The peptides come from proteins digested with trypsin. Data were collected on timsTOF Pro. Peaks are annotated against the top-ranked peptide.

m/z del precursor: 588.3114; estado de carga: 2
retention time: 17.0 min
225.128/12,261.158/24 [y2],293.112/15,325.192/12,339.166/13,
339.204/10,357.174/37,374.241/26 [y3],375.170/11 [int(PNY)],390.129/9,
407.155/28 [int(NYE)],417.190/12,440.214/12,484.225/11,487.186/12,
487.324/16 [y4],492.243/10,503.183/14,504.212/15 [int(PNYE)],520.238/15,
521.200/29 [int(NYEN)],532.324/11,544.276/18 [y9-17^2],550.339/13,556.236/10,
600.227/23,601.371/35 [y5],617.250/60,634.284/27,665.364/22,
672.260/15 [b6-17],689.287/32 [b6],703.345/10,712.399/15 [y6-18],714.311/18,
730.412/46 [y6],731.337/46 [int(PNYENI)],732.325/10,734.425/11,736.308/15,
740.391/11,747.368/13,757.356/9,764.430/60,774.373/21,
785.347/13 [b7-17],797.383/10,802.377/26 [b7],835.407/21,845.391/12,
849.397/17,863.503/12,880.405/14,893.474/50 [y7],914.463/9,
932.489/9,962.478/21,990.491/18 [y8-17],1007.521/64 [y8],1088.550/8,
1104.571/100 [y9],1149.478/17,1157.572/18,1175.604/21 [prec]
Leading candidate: APNYENIINK (near certain, 99%)
Mods: none; Formula: C52H82N14O17; Theoretical neutral mass: 1174.5982 Da; Precursor error: +8.5 ppm; Matched intensity: 48%; Cleavages seen: 8 of 9; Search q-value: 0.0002; Source protein: Glutamate dehydrogenase (PBANKA_1026200, A0A509AN28); Protein's organism: Plasmodium berghei
Probably mixed in: NKDPLNDTVVDQFKK (3+), giving y4 (550.34) | y5 (665.36) | y6 (764.43) | b7 (797.38) | y7 (863.50)